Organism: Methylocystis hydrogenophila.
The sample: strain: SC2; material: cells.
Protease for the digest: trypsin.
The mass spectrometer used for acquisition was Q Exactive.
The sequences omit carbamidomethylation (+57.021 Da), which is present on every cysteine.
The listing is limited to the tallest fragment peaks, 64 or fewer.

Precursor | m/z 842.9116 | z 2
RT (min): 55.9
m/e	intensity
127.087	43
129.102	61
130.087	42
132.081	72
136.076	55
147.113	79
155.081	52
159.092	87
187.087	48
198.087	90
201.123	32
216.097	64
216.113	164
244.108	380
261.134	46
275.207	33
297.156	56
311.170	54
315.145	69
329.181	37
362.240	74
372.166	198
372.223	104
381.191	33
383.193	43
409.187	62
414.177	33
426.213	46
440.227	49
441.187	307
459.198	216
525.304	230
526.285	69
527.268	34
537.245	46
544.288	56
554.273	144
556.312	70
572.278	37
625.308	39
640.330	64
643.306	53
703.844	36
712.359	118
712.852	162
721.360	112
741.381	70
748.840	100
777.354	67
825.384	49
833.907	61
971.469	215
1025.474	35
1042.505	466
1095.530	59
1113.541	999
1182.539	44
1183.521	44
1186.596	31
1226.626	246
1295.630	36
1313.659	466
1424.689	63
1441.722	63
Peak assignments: 147.113 is y1+ +K | 275.207 is y2+ +K | 362.240 is y3+ +S | 525.304 is y4+ +Y | 640.330 is y5+ +D | 741.381 is y6+ +T | 971.469 is y8+ +ET | 1042.505 is y9+ +A | 1113.541 is y10+ +A | 1226.626 is y11+ +I | 1313.659 is y12+ +S | 1441.722 is y13+ +Q | 721.360 is y13++ | 244.108 is b2+ +GW | 372.166 is b3+ +Q | 459.198 is b4+ +S | 572.278 is b5+ +I | 129.102 is y1-H2O+ | 130.087 is y1-NH3+ | 1025.474 is y9-NH3+ | 1095.530 is y10-H2O+ | 1424.689 is y13-NH3+ | 712.359 is y13-H2O++ | 712.852 is y13-NH3++ | 441.187 is b4-H2O+ | 554.273 is b5-H2O+ | 625.308 is b6-H2O+ | 825.384 is b8-H2O+ | 216.113 is a2+ | 544.288 is a5+ | 833.907 is p-H2O++ | 198.087 is int(QS-H2O) | 201.123 is int(SI) | 216.097 is int(QS) | 311.170 is int(QSI-H2O) | 315.145 is int(WQ) | 329.181 is int(QSI) | 136.076 is imm(Y) | 159.092 is imm(W)
What it could be:
- GWQSIAAETTDYSKK (near certain, 99%)
Chemical formula: C74H113N19O26
Theoretical neutral mass: 1683.8104 Da
Backbone bonds with an ion: 12 of 14
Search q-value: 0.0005
Residues the ladder does not order: G1-W2, E8-T9